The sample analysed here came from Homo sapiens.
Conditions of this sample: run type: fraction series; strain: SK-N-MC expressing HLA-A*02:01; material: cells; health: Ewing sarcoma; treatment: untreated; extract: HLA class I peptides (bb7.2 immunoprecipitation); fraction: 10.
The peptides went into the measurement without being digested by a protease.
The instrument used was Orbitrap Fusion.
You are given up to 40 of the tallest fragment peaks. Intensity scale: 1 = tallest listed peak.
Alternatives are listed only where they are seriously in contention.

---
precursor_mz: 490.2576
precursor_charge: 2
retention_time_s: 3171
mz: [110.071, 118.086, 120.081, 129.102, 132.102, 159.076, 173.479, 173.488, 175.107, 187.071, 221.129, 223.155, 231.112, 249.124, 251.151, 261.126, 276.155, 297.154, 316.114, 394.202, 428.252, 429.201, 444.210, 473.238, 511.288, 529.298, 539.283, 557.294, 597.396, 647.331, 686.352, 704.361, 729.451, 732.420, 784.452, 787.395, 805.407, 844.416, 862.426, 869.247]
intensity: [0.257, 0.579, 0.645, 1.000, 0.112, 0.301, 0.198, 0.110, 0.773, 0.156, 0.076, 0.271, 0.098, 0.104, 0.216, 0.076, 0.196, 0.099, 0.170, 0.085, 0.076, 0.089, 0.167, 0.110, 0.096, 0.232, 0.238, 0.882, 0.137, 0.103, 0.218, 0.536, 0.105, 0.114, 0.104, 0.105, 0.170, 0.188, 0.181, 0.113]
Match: KGEELFTGV
Confidence: very strong, 99%
PTMs: none | Calculated mass: 978.5022 Da | Precursor mass error: -1.6 ppm | Protein's organism: Aequorea victoria | Measured neutral mass: 978.501 Da | Order not fixed by the main ion series: K1-E4
Fragment annotation: 557.29 is b5; 175.11 is y2; 120.08 is F immonium; 118.09 is y1; 704.36 is b6; 159.08 is internal TG; 539.28 is b5-18; 529.30 is a5; 686.35 is b6-18; 276.16 is y3; 844.42 is b8-18; 862.43 is b8; 805.41 is b7; 316.11 is internal GEE; 444.21 is b4; 187.07 is internal GE; 787.40 is b7-18; 249.12 is internal FT; 297.15 is b3-18; 231.11 is internal FT-18; 429.20 is internal GEEL; 394.20 is b7-18^2+; 221.13 is internal FT-28